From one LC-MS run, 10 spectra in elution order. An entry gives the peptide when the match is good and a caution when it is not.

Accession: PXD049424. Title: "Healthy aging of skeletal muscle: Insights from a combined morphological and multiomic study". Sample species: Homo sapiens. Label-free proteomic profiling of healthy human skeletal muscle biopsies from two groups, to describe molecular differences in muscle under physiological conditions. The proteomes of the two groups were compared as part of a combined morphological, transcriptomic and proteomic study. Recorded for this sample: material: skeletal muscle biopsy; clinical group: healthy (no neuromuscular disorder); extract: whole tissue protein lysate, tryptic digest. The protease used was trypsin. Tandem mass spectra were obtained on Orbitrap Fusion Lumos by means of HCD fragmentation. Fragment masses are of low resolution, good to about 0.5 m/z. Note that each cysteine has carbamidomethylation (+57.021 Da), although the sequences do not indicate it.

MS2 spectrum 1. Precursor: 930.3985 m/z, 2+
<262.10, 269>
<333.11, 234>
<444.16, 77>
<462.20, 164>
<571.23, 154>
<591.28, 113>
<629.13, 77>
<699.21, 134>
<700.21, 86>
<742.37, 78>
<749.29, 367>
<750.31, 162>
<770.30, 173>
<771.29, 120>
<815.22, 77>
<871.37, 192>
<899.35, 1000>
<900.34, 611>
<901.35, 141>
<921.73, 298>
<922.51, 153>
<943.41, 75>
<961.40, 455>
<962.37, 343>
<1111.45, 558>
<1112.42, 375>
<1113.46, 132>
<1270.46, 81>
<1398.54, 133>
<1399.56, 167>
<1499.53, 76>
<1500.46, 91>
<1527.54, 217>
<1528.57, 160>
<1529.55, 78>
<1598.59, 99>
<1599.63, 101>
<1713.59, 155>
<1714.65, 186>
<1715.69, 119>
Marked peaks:
m/z 262.10: y2 +DK
m/z 333.11: y3 +A
m/z 462.20: y4 +E
m/z 591.28: y5 +E
m/z 749.29: y7 +GT
m/z 961.40: y9 +PD
m/z 571.23: b4
m/z 699.21: b5 +Q
m/z 770.30: b6 +A
m/z 899.35: b7 +E
m/z 1111.45: b9 +PD
m/z 1398.54: b12 +GTE
m/z 1527.54: b13 +E
m/z 1598.59: b14 +A
m/z 1713.59: b15 +D
m/z 444.16: y4-H2O
m/z 943.41: y9-H2O
m/z 742.37: a6
m/z 871.37: a7
m/z 1499.53: a13
m/z 750.31: y7 isotope
m/z 900.34: b7 isotope
m/z 962.37: y9 isotope
m/z 1112.42: b9 isotope
m/z 1528.57: b13 isotope
m/z 1599.63: b14 isotope
m/z 1714.65: b15 isotope
ID: (+27.99)-QREEQAEPDGTEEADK 90%
Calculated monoisotopic mass: 1858.7817 Da

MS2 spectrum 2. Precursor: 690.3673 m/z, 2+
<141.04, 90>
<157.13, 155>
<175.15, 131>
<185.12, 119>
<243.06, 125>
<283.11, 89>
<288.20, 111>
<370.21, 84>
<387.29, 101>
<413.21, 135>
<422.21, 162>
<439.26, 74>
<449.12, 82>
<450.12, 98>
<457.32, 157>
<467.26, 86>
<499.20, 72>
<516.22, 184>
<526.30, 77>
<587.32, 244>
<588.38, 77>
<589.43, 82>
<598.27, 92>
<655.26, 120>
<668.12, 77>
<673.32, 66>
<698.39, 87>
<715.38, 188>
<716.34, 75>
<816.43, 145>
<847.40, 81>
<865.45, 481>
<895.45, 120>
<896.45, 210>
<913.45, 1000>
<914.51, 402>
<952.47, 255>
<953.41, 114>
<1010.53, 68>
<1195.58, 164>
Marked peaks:
m/z 175.15: y1 +R
m/z 288.20: y2 +L
m/z 387.29: y3 +V
m/z 516.22: y4 +E
m/z 587.32: y5 +A
m/z 715.38: y6 +Q
m/z 816.43: y7 +T
m/z 913.45: y8 +P
m/z 457.32: y8++
m/z 1010.53: y9 +N(-17.03)
m/z 1195.58: y11 +GQ
m/z 598.27: y11++
m/z 185.12: b2 +AL
m/z 370.21: b4 +GQ
m/z 467.26: b5 +N(-17.03)
m/z 499.20: y4-NH3
m/z 698.39: y6-NH3
m/z 895.45: y8-H2O
m/z 896.45: y8-NH3
m/z 589.43: y11-H2O++
m/z 449.12: b5-H2O
m/z 450.12: b5-NH3
m/z 847.40: b9-NH3
m/z 439.26: a5
m/z 157.13: a2 or y1-H2O
m/z 588.38: y5 isotope
m/z 716.34: y6 isotope
m/z 914.51: y8 isotope
ID: ALGQN(-17.03)PTQAEVLR 70%; else ALGQ(-17.03)NPTQAEVLR 5%

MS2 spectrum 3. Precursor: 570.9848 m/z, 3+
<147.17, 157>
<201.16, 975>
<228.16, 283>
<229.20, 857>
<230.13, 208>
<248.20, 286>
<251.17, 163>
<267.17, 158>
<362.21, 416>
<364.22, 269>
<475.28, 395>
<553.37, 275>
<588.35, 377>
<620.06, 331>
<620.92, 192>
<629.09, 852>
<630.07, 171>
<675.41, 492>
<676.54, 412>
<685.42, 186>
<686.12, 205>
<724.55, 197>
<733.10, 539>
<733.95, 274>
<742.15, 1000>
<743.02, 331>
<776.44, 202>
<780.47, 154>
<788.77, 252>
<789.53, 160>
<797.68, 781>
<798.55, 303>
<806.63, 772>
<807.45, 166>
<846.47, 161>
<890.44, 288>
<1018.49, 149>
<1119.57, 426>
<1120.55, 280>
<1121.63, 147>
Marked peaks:
m/z 147.17: y1 +K
m/z 248.20: y2 +T
m/z 362.21: y3 +N
m/z 475.28: y4 +I
m/z 588.35: y5 +L
m/z 675.41: y6 +S
m/z 776.44: y7 +T
m/z 890.44: y8 +N
m/z 1119.57: y10 +TQ
m/z 629.09: y11++ +H
m/z 685.42: y12++ +L
m/z 742.15: y13++ +L
m/z 806.63: y14++ +Q(+0.98)
m/z 229.20: b2 +VQ(+0.98)
m/z 228.16: b4++ +LL
m/z 553.37: b10-H2O++
m/z 201.16: a2
m/z 1018.49: y9 or b9-H2O
m/z 1120.55: y10 isotope
ID: VQ(+0.98)LLHTQNTSLINTK 95%
Calculated monoisotopic mass: 1709.9312 Da

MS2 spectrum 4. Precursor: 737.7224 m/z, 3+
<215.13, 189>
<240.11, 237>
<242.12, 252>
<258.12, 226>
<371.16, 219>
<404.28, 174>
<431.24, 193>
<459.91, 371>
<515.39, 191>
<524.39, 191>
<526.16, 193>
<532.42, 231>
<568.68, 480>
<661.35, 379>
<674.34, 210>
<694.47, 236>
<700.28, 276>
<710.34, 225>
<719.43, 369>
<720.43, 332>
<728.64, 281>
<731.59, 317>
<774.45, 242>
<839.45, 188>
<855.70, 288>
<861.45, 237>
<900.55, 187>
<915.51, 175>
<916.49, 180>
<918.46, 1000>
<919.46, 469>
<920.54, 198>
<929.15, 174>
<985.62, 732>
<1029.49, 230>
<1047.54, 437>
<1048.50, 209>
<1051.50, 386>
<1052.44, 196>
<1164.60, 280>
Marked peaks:
m/z 404.28: y3 +EKK
m/z 532.42: y4 +Q
m/z 661.35: y5 +E
m/z 774.45: y6 +L
m/z 861.45: y7 +S
m/z 431.24: y7++
m/z 918.46: y8 +G
m/z 459.91: y8++
m/z 1047.54: y9 +E
m/z 524.39: y9++
m/z 929.15: y16++
m/z 985.62: y17++ +L
m/z 700.28: y18+++ +K
m/z 242.12: b2 +IK
m/z 371.16: b6++
m/z 839.45: b7 +V
m/z 1051.50: b9 +D(-18.01)D
m/z 526.16: b9++
m/z 1164.60: b10 +L
m/z 719.43: b13++ +EGS
m/z 900.55: y8-H2O
m/z 1029.49: y9-H2O
m/z 710.34: b13-H2O++
m/z 515.39: y9-H2O++ or y4-NH3
m/z 731.59: parent-H2O+++
m/z 919.46: y8 isotope
m/z 1048.50: y9 isotope
m/z 1052.44: b9 isotope
ID: IKLEQQVD(-18.01)DLEGSLEQEKK 45%; else IKLEQQVDD(-18.01)LEGSLEQEKK 40%

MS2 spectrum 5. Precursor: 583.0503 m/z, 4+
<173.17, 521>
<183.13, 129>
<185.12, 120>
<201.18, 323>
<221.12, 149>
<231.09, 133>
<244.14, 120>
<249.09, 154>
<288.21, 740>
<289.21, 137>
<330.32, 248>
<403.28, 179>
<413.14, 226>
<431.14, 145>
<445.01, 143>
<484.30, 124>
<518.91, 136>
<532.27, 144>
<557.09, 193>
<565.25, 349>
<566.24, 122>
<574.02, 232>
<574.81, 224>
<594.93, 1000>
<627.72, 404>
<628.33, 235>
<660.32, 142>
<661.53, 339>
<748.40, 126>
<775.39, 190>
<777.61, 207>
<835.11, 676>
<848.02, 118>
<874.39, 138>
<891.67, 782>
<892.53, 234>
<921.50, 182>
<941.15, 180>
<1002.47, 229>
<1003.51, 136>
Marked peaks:
m/z 288.21: y2 +LR
m/z 403.28: y3 +D
m/z 532.27: y4 +E
m/z 660.32: y5 +K
m/z 775.39: y6 +D
m/z 445.01: y7++ +I
m/z 777.61: y13++
m/z 518.91: y13+++
m/z 835.11: y14++ +D
m/z 557.09: y14+++
m/z 891.67: y15++ +I
m/z 594.93: y15+++
m/z 941.15: y16++ +V
m/z 627.72: y16+++
m/z 201.18: b2 +EA
m/z 183.13: b2-H2O
m/z 431.14: b4-H2O
m/z 173.17: a2
m/z 748.40: a7
m/z 661.53: b6 or y17+++
ID: EAFTVIDQNRD(-18.01)GIIDKEDLR 55%; else EAFTVID(-18.01)QNRDGIIDKEDLR 25%

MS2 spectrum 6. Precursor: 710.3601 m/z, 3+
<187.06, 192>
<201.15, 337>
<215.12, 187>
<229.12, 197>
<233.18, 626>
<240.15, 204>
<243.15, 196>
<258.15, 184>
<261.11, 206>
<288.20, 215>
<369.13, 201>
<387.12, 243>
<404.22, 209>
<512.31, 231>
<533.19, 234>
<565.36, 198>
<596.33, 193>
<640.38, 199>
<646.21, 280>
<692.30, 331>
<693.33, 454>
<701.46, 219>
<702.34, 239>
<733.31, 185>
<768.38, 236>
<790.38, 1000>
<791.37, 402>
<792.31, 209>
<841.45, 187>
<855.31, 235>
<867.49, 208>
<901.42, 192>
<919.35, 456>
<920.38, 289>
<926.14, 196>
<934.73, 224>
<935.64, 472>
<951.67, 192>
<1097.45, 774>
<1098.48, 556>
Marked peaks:
m/z 404.22: y3 +QEK
m/z 533.19: y4 +E
m/z 646.21: y5 +L
m/z 733.31: y6 +S
m/z 790.38: y7 +G
m/z 919.35: y8 +E
m/z 512.31: b4
m/z 640.38: b5 +Q
m/z 768.38: b6 +Q
m/z 867.49: b7 +V
m/z 1097.45: b9 +DD
m/z 258.15: y2-H2O
m/z 387.12: y3-NH3
m/z 901.42: y8-H2O
m/z 565.36: y10-H2O++
m/z 791.37: y7 isotope
m/z 920.38: y8 isotope
m/z 1098.48: b9 isotope
ID: (+27.99)-IKLEQQVDDLEGSLEQEK 85%
Calculated monoisotopic mass: 2128.0536 Da

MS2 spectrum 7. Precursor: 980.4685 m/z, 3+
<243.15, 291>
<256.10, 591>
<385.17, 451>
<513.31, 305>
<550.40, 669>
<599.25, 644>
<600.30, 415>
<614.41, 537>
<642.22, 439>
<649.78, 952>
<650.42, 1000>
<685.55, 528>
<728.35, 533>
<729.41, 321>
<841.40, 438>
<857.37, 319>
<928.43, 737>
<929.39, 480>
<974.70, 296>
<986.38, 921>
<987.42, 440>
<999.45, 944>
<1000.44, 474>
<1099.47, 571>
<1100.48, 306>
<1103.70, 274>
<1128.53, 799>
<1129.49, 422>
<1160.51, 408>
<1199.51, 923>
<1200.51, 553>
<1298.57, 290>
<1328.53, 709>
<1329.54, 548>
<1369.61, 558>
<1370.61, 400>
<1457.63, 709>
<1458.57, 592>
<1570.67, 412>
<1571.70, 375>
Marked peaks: no ion series assigned
ID: unassigned

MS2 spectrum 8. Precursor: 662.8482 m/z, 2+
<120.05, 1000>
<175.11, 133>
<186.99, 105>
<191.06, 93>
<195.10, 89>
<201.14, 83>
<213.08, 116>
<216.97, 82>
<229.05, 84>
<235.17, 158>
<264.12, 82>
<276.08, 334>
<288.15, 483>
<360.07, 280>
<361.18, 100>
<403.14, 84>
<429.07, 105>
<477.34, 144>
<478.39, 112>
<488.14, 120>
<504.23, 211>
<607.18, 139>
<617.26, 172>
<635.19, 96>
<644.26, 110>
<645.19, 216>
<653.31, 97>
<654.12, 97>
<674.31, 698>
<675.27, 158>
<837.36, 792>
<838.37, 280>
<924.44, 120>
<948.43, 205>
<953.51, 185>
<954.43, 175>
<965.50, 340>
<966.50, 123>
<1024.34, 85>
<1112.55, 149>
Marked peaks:
m/z 175.11: y1 +R
m/z 288.15: y2 +L
m/z 403.14: y3 +D
m/z 504.23: y4 +T
m/z 617.26: y5 +I
m/z 674.31: y6 +G
m/z 837.36: y7 +Y
m/z 965.50: y8 +Q
m/z 1112.55: y9 +F
m/z 213.08: b2 +(+27.99)-IA
m/z 360.07: b3 +F
m/z 488.14: b4 +Q
m/z 948.43: y8-NH3
m/z 195.10: b2-H2O
m/z 654.12: parent-H2O++
m/z 120.05: imm F
m/z 361.18: b3 isotope
m/z 675.27: y6 isotope
m/z 838.37: y7 isotope
m/z 966.50: y8 isotope
ID: (+27.99)-IAFQYGITDLR 85%
Calculated monoisotopic mass: 1323.6823 Da

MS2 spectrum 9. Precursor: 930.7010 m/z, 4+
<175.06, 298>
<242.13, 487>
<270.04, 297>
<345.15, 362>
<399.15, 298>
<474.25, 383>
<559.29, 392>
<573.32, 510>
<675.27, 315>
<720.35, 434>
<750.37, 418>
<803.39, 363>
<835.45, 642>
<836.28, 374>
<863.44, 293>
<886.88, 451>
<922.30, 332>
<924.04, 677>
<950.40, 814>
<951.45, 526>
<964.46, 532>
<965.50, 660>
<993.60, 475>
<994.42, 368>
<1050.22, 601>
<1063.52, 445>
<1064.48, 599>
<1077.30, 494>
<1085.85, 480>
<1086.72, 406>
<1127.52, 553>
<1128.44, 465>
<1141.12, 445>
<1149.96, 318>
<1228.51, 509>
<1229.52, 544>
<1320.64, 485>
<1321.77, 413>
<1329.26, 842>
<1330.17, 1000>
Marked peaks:
m/z 175.06: y1 +R
m/z 345.15: y3 +GL
m/z 474.25: y4 +E
m/z 573.32: y5 +V
m/z 720.35: y6 +F
m/z 835.45: y7 +D
m/z 964.46: y8 +E
m/z 1127.52: y9 +Y
m/z 1228.51: y10 +T
m/z 993.60: y17++
m/z 1050.22: y18++ +I
m/z 1085.85: y19++ +A
m/z 1149.96: y20++ +Q
m/z 1329.26: y23++ +PMM
m/z 270.04: b2 +(+27.99)-KI
m/z 399.15: b3 +E
m/z 675.27: b5 +FE
m/z 803.39: b6 +Q
m/z 950.40: b7 +F
m/z 1063.52: b8 +L
m/z 242.13: a2
m/z 836.28: y7 isotope
m/z 951.45: b7 isotope
m/z 1128.44: y9 isotope
ID: (+27.99)-KIEFEQFLPMMQAISNNKDQATYEDFVEGLR 60%; else K(+27.99)IEFEQFLPMMQAISNNKDQATYEDFVEGLR 15%

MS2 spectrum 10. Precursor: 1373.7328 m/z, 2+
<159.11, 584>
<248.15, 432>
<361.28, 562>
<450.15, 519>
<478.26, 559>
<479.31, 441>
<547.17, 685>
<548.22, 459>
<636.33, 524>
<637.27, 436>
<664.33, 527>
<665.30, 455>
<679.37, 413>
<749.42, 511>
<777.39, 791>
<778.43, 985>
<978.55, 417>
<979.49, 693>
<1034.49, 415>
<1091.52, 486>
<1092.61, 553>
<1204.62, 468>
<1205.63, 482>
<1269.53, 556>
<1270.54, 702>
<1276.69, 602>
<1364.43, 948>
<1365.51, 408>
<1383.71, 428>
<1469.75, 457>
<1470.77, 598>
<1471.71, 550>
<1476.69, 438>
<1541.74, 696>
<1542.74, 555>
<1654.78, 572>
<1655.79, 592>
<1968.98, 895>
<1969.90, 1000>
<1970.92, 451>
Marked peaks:
m/z 248.15: y2 +TK
m/z 361.28: y3 +I
m/z 547.17: y4 +W
m/z 1270.54: y10
m/z 1383.71: y11 +L
m/z 1470.77: y12 +S
m/z 1541.74: y13 +A
m/z 1654.78: y14 +L
m/z 1968.98: y18
m/z 478.26: b4
m/z 664.33: b5 +W
m/z 777.39: b6 +I
m/z 978.55: b9 +GGS
m/z 1091.52: b10 +I
m/z 1204.62: b11 +L
m/z 1034.49: b19++
m/z 636.33: a5
m/z 749.42: a6
m/z 1364.43: parent-H2O++
m/z 159.11: imm W
m/z 1471.71: y12 isotope
m/z 1542.74: y13 isotope
m/z 1655.79: y14 isotope
m/z 1969.90: y18 isotope
ID: KYSVWIGGSILASLSTFQQ(+0.98)MWITK isolated at M+1 40%; else KYSVWIGGSILASLSTFQ(+0.98)QMWITK isolated at M+1 35%; else KYSVWIGGSILASLSTFQQMWITK isolated at M+2 15%